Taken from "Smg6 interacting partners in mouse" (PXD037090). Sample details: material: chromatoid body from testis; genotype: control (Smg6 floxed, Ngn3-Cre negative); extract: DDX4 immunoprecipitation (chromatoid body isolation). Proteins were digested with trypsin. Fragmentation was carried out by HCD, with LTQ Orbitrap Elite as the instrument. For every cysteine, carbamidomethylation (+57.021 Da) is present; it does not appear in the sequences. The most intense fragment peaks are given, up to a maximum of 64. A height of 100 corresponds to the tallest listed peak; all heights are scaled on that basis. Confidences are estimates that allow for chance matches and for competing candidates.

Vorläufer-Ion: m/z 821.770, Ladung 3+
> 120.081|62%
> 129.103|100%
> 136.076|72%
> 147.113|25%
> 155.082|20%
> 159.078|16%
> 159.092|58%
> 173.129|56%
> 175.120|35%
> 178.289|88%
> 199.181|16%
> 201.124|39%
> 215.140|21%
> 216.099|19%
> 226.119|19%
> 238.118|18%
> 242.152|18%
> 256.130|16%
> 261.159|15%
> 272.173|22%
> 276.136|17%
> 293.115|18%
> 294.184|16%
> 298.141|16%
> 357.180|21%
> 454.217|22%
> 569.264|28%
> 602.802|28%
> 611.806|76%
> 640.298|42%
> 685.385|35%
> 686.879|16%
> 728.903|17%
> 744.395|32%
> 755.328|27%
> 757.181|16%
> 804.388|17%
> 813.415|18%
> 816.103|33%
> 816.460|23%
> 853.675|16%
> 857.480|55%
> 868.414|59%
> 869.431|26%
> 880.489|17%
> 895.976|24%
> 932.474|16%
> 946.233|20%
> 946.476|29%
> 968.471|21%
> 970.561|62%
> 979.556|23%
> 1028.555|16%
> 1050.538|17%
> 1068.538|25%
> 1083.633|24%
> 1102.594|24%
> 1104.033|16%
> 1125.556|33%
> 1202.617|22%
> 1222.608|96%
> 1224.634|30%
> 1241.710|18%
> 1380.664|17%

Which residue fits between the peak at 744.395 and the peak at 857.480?
The separation is 113.085, consistent with leucine or isoleucine (L/I) at residue mass 113.084.

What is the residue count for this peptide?
22 residues in total.

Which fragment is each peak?
y1 147.11
y2 294.18
y3 454.22
y4 640.30
y5 755.33
y6 868.41
y8 1068.54
y9 1125.56
y10 1222.61
y10 2+ 611.81
y12 1380.66
b2 159.08
b7 744.40
b8 857.48
b9 970.56
b10 1083.63
b12 1241.71
y1-H2O 129.10
y8-H2O 1050.54
y10-H2O 2+ 602.80
y17-H2O 2+ 979.56
parent-NH3 3+ 816.10
internal PG 155.08
internal VT-CO 173.13
internal VT 201.12
internal GTP-H2O 238.12
internal QI 242.15
internal GTP 256.13
internal TPGT 357.18
immonium F 120.08
immonium W 159.09

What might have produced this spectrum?
GTEVTKQIIIGTPGTVLDWCFK (prob. 0.99)

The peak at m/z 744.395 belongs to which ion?
The signal at m/z 744.395 is annotated b7: the first 7 residues (GTEVTKQ), charge 1+.